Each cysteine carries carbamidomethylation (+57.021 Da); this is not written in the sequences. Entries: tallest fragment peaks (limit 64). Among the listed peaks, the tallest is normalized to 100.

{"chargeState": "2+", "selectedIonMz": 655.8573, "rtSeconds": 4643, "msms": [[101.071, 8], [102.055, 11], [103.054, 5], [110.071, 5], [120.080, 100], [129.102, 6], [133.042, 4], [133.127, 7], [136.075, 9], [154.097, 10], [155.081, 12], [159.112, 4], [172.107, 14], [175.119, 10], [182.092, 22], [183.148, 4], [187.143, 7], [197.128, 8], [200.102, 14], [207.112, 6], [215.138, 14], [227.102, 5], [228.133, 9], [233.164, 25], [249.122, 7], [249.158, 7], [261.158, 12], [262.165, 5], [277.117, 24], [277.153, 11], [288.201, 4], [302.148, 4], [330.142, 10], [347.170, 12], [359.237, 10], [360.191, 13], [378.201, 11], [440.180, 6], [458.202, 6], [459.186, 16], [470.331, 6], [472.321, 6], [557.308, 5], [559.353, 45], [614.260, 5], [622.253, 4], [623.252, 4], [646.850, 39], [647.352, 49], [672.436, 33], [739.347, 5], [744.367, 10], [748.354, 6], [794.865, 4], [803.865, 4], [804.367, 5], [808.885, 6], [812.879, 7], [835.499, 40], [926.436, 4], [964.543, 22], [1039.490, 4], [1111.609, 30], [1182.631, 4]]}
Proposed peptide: QAFEYISIALR
P(correct): 99%
Lower-ranked matches: none in contention
Modified residues: none; Formula: C61H95N15O17; Error: -2.3 ppm; Protein match: Spastin (SPAST, Q9UBP0); Protein's organism: Homo sapiens
What each peak is: y1 175.119, y2 288.201, y3 359.237, y4 472.321, y5 559.353, y6 672.436, y7 835.499, y8 964.543, y9 1111.609, b2 200.102, b3 347.170, b2-H2O 182.092, b3-NH3 330.142, b4-H2O 458.202, b4-NH3 459.186, b5-NH3 622.253, a1 101.071, a2 172.107, p-H2O^2+ 646.850, int FE-CO 249.122, int YI-CO 249.158, int FE 277.117, int YI 277.153, int FEY 440.180, imm. E 102.055, imm. F 120.080, imm. Y 136.075, p-H2O^2+ iso1 647.352

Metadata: Sample origin: Homo sapiens. Recorded for this sample: extract: whole proteome; method: triplex SILAC (light/medium/heavy), basic reversed-phase fractionation, Q Exactive; silac mix: light lenalidomide 1 uM, medium lenalidomide 10 uM, heavy DMSO; fraction: 19. The proteins had been digested by trypsin. Ion dissociation was performed by HCD.